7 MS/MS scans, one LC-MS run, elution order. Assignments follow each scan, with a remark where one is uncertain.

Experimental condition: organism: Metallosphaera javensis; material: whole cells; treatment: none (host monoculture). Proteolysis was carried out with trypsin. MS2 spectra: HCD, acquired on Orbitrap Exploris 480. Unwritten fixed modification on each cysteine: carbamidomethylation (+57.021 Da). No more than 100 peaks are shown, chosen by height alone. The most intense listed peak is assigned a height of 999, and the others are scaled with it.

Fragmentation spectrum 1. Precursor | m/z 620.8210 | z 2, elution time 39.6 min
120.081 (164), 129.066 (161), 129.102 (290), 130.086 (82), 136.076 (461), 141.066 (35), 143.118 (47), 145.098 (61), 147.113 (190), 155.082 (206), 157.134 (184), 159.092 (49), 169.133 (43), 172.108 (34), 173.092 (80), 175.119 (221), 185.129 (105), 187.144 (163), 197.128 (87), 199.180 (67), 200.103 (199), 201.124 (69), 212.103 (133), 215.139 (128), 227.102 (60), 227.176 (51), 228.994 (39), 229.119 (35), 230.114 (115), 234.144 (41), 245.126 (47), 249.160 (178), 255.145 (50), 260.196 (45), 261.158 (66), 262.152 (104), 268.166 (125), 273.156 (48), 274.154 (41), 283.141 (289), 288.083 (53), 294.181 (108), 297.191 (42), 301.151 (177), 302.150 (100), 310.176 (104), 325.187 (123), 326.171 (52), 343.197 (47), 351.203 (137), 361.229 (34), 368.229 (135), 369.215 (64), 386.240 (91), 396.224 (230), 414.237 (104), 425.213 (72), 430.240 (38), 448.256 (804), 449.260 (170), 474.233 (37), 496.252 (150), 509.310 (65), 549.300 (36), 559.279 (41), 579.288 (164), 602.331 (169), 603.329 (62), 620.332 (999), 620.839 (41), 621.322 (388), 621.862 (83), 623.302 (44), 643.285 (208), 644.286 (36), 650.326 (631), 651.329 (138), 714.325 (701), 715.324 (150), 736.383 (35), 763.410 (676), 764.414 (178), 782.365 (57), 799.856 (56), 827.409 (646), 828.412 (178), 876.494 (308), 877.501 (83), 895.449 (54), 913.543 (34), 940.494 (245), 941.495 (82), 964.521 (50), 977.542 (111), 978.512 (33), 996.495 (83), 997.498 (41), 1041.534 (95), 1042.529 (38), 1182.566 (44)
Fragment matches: y1 +R = 175.119, y5 = 643.285, y6 +A = 714.325, y7 +L = 827.409, y8 +L = 940.494, y9 +T = 1041.534, b2 +AG = 129.066, b3 +A = 200.103, b4 +T = 301.151, b5 +L = 414.237, b4-H2O = 283.141, b5-H2O = 396.224, b6-H2O = 509.310, a3 = 172.108, a4 = 273.156, a5 = 386.240, int. GAT-H2O = 212.103, int. GAT = 230.114, int. GATL = 343.197, Y immonium = 136.076, y5 13C = 644.286, y6 13C = 715.324, y7 13C = 828.412, y8 13C = 941.495, y9 13C = 1042.529
ID: AGATLLAM[Dioxidation]AYAR [0.85]
Intensity explained: 33%; Residues whose order the peaks leave open: A1-G2, M8-A11

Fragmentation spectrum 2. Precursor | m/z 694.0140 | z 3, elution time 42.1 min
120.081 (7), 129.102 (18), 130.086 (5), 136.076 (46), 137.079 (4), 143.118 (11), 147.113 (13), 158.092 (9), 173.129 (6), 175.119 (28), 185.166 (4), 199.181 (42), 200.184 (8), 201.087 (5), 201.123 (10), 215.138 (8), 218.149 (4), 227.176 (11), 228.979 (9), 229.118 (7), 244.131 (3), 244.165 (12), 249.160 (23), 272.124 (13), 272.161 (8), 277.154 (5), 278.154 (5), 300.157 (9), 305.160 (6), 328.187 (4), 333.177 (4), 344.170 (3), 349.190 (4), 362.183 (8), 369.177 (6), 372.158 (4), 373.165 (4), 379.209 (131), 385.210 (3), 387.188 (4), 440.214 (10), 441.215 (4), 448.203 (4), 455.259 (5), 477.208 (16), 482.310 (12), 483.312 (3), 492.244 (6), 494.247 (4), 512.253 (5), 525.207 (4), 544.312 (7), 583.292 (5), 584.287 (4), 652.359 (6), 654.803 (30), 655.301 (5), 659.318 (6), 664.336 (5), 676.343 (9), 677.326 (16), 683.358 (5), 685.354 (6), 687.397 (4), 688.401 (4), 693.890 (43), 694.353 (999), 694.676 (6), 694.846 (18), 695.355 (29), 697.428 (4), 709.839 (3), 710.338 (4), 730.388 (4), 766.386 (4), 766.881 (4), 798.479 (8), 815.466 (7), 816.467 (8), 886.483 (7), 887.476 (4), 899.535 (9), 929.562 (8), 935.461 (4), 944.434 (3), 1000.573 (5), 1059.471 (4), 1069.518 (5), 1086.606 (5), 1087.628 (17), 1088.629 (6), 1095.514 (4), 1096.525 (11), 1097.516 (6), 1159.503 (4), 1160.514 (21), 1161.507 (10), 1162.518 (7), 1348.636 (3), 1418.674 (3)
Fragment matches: y1 +K = 147.113, y2 +P = 244.165, y4 +PN = 455.259, y6 +M[Oxidation]K = 730.388, y8 +GV = 886.483, y13 = 1418.674, y13^2 = 709.839, y14^2 +I = 766.386, b2 +YL = 277.154, y1-H2O = 129.102, y1-NH3 = 130.086, a2 = 249.160, Y immonium = 136.076, Y immonium 13C = 137.079, y13^2 13C = 710.338, y14^2 13C = 766.881
ID: YLDGVIASCDVGVM[Oxidation]KPNPK with an M+1 precursor [0.95]
Intensity explained: 8%; Residues whose order the peaks leave open: Y1-L2, D3-V5, A7-V11, G12-V13, M14-K15, P16-N17

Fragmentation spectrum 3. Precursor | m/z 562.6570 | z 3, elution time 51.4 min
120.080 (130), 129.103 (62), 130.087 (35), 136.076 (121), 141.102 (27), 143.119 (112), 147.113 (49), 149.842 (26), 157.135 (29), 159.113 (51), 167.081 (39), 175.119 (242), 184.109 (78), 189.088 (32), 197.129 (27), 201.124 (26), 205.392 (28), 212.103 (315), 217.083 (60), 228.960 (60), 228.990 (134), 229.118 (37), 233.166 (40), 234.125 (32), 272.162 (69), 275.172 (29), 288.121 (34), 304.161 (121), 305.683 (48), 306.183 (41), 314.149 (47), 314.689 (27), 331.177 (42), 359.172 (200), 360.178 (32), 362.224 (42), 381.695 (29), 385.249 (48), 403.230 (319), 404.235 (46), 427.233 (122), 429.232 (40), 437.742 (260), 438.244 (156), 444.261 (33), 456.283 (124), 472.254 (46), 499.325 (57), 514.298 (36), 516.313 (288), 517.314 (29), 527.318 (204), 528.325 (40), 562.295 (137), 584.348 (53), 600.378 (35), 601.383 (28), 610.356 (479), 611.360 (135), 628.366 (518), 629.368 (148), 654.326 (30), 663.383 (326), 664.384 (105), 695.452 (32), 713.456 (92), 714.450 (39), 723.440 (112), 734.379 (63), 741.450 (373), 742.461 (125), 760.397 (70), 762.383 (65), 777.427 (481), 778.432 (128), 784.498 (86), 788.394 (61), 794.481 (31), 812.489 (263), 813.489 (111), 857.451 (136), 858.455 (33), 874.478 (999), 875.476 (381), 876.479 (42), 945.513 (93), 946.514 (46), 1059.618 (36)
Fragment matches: y1 +R = 175.119, y2 +E = 304.161, y3 +V = 403.230, y4 +I = 516.313, y5 +F = 663.383, y6 +N = 777.427, y7 +P = 874.478, y7^2 = 437.742, y8 +A = 945.513, b2 +K[Methyl]E = 272.162, b3 +L = 385.249, b4 +A = 456.283, b5 +A = 527.318, b6 +T = 628.366, b6^2 = 314.689, b7 +L = 741.450, b8 +A = 812.489, y6-NH3 = 760.397, y7-NH3 = 857.451, y7-NH3^2 = 429.232, b6-H2O = 610.356, b6-H2O^2 = 305.683, b7-H2O = 723.440, b7-H2O^2 = 362.224, b8-H2O = 794.481, a5 = 499.325, a7 = 713.456, a8 = 784.498, int. PN-CO = 184.109, int. VE-CO = 201.124, int. PN = 212.103, int. VE = 229.118, int. PNF = 359.172, int. PNFI = 472.254, F immonium = 120.080, int. PNF 13C = 360.178, y3 13C = 404.235, y7^2 13C = 438.244, y4 13C = 517.314, b5 13C = 528.325, b6-H2O 13C = 611.360, b6 13C = 629.368, y5 13C = 664.384, y6 13C = 778.432, b8 13C = 813.489, y7-NH3 13C = 858.455, y7 13C = 875.476, y7 13C2 = 876.479, y8 13C = 946.514
ID: K[Methyl]ELAATLAPNFIVER [0.65]; KE[Methyl]LAATLAPNFIVER [0.25]
Same sequence; the site is what is uncertain.

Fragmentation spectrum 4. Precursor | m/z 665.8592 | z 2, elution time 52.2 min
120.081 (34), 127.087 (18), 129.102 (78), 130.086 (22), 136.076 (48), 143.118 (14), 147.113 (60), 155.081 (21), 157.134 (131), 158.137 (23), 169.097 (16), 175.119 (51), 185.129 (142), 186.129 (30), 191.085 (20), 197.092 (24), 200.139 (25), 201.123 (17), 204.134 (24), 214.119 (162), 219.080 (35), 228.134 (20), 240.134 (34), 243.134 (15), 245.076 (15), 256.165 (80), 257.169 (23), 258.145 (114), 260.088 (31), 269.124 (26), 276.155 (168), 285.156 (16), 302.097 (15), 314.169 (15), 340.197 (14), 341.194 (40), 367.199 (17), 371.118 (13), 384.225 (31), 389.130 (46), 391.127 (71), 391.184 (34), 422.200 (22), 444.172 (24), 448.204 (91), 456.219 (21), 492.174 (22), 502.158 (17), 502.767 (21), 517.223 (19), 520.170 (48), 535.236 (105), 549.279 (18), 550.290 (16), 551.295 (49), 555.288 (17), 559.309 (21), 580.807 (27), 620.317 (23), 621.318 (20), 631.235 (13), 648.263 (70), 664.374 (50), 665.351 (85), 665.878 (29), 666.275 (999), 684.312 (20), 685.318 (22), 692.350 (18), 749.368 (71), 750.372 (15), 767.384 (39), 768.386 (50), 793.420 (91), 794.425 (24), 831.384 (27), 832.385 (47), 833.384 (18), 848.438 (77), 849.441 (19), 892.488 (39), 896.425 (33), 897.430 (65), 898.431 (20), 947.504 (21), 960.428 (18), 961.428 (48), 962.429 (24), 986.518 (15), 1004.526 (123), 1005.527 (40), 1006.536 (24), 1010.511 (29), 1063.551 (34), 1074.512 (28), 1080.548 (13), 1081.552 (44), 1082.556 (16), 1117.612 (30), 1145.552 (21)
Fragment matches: y1 +K = 147.113, y2 +G = 204.134, y3 +H = 341.194, y4 +D = 456.219, y5 +V = 555.288, y6 +H = 692.350, y7 +G = 749.368, y8 +V = 848.438, y9 +V = 947.504, y10 +G = 1004.526, y10^2 = 502.767, y11 +I = 1117.612, y11^2 = 559.309, b2 +VN = 214.119, b4 +IG = 384.225, y1-H2O = 129.102, y1-NH3 = 130.086, y10-H2O = 986.518, b2-NH3 = 197.092, b4-NH3 = 367.199, int. GVV = 256.165, int. NIG = 285.156, int. GVV 13C = 257.169, y7 13C = 750.372, y8 13C = 849.441, y10 13C = 1005.527, y10 13C2 = 1006.536
ID: VNIGVVGHVDHGK [0.90]
Intensity explained: 23%; Residues whose order the peaks leave open: V1-N2

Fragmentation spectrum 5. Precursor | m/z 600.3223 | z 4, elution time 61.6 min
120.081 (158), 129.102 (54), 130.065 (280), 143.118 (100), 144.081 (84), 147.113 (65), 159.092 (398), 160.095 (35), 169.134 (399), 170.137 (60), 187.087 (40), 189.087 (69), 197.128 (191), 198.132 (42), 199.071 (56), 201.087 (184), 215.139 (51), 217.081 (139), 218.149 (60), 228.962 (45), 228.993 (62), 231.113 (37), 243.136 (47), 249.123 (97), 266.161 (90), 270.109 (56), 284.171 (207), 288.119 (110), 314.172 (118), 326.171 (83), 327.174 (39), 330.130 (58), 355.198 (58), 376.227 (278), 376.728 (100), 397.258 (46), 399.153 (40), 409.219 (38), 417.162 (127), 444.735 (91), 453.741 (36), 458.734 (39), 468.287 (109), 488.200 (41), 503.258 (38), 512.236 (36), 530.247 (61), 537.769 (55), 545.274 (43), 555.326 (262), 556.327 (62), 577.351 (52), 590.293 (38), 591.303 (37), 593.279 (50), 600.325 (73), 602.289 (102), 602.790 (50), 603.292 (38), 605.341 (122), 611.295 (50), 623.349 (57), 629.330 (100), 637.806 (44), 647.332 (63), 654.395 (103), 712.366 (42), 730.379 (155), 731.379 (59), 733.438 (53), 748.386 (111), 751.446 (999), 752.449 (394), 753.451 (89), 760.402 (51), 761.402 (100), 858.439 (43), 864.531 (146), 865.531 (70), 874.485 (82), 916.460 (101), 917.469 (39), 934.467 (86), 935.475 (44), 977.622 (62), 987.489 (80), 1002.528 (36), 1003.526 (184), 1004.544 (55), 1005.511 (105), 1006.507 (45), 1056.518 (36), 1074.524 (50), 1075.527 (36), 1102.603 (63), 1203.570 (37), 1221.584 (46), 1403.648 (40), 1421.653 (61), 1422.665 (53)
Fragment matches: y1 +K = 147.113, y2 +H = 284.171, y3 +L = 397.258, y4 +A = 468.287, y5 +S = 555.326, y6 +V = 654.395, y7 +P = 751.446, y7^2 = 376.227, y8 +I = 864.531, y9 +I = 977.622, b5 = 647.332, b6 +T = 748.386, b7 +W = 934.467, b8 +A = 1005.511, b8^2 = 503.258, b10 +SE = 1221.584, b10^2 = 611.295, b12 +AE = 1421.653, y1-H2O = 129.102, y2-H2O = 266.161, y7-H2O = 733.438, b5-H2O = 629.330, b6-H2O = 730.379, b7-H2O = 916.460, b7-H2O^2 = 458.734, b8-H2O = 987.489, b9-H2O = 1074.524, b9-H2O^2 = 537.769, b10-H2O = 1203.570, b10-H2O^2 = 602.289, b11-H2O^2 = 637.806, b12-H2O = 1403.648, a2 = 249.123, prec^4 = 600.325, int. PV-CO = 169.134, int. DT-CO = 189.087, int. PV = 197.128, int. DT-H2O = 199.071, int. EA = 201.087, int. EI-CO = 215.139, int. DT = 217.081, int. EI = 243.136, int. ASE-H2O = 270.109, int. ASE = 288.119, int. AEI = 314.172, int. EAE = 330.130, int. PVSA = 355.198, int. SALH = 409.219, int. SEAE = 417.162, int. K[Methyl]DTW = 545.274, int. PVSALH = 605.341, F immonium = 120.081, W immonium = 159.092, W immonium 13C = 160.095, int. PV-CO 13C = 170.137, int. PV 13C = 198.132, y7^2 13C = 376.728, y5 13C = 556.327, b10-H2O^2 13C = 602.790, b10-H2O^2 13C2 = 603.292, b6-H2O 13C = 731.379, y7 13C = 752.449, y7 13C2 = 753.451, y8 13C = 865.531, b7-H2O 13C = 917.469, b7 13C = 935.475, b8 13C = 1006.507, b9-H2O 13C = 1075.527, b12 13C = 1422.665
ID: EFIK[Methyl]DTWASEAEIIPVSALHK [0.55]; EFIKD[Methyl]TWASEAEIIPVSALHK [0.30]
Same sequence; the site is what is uncertain.

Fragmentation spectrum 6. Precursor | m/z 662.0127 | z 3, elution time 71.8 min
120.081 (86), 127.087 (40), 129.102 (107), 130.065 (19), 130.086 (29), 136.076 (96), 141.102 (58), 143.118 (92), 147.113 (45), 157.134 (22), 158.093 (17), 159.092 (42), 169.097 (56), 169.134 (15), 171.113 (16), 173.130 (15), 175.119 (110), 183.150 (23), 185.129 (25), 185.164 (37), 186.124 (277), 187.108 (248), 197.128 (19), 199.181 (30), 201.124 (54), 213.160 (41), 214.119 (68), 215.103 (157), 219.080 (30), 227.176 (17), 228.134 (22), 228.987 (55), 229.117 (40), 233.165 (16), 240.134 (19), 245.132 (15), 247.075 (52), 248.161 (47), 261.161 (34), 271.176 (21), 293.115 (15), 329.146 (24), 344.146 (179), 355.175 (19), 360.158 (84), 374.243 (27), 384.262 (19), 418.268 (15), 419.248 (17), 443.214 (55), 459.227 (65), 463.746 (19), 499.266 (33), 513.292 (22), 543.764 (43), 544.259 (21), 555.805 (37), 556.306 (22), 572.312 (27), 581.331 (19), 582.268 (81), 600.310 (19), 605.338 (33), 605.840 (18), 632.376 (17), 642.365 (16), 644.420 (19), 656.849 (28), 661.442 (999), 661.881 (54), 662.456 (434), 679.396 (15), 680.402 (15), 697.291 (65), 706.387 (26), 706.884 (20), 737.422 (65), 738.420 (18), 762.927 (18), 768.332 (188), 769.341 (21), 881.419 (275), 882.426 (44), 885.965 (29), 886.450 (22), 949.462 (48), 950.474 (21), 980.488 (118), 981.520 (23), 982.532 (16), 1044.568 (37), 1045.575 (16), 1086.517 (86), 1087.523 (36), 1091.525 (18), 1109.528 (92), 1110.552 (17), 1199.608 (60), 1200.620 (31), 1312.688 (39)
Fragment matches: y1 +K = 147.113, y2 +T = 248.161, y4 +GL = 418.268, y5 +Y = 581.331, y7 +GV = 737.422, y9 +DN[Ammonia-loss] = 949.462, y10 +H = 1086.517, y10^2 = 543.764, y11 +L = 1199.608, y11^2 = 600.310, y12 +I = 1312.688, y12^2 = 656.849, y13^2 +V = 706.387, y14^2 +L = 762.927, y16^2 +DM = 885.965, b2 +NV = 214.119, b3 +D = 329.146, y1-H2O = 129.102, y1-NH3 = 130.086, y4-NH3^2 = 201.124, a2 = 186.124, int. DML = 360.158, int. VDML = 459.227, Y immonium = 136.076, y13^2 13C = 706.884, y7 13C = 738.420, y9 13C = 950.474, y10 13C = 1087.523, y11 13C = 1200.620
ID: NVDMLVILHDN[Ammonia-loss]GVYGLTK [0.75]

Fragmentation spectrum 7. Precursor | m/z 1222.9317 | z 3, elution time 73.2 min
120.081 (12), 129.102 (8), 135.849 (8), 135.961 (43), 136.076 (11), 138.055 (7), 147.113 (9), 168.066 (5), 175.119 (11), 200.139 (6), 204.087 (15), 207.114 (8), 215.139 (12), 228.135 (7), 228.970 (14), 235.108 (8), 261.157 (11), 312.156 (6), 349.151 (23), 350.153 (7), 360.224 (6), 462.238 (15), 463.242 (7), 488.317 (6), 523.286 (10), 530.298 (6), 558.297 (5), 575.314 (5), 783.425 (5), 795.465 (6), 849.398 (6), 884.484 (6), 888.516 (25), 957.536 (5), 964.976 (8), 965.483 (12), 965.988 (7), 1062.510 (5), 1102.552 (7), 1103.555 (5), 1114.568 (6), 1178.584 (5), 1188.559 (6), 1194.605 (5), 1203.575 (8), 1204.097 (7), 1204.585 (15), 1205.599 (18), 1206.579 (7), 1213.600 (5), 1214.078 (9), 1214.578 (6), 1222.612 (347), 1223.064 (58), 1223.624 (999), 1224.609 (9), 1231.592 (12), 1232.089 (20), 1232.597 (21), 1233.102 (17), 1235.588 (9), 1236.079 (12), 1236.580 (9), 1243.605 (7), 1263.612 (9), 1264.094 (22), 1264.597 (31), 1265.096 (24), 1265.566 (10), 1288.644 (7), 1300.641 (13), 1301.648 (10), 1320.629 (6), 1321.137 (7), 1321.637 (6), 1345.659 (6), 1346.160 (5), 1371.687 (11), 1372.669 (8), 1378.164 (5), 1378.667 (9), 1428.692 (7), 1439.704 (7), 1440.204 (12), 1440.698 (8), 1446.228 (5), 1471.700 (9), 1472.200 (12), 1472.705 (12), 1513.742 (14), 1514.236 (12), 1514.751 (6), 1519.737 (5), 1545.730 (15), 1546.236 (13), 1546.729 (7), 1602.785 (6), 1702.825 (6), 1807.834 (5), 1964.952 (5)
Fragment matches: y1 +K = 147.113, y2 +N = 261.157, y3 +V = 360.224, y4 +Y = 523.286, y6 +FL = 783.425, y7 +T = 884.484, y9 +TE = 1114.568, y10 +E = 1243.605, y11 +G = 1300.641, y12 +A = 1371.687, y15 +PSF = 1702.825, y1-H2O = 129.102, b3-H2O = 312.156, a2 = 215.139, F immonium = 120.081, Y immonium = 136.076, y11 13C = 1301.648
ID: EISTDLVAVRPTITSSM[Oxidation]SGPSFAGETETFLYVNK with an M+3 precursor [0.85]; EISTDLVAVRP[Oxidation]TITSSMSGPSFAGETETFLYVNK with an M+3 precursor [0.05]
Same sequence; the site is what is uncertain.
Intensity explained: 6%; Residues whose order the peaks leave open: E1-G19, P20-F22, T26-E27, F29-L30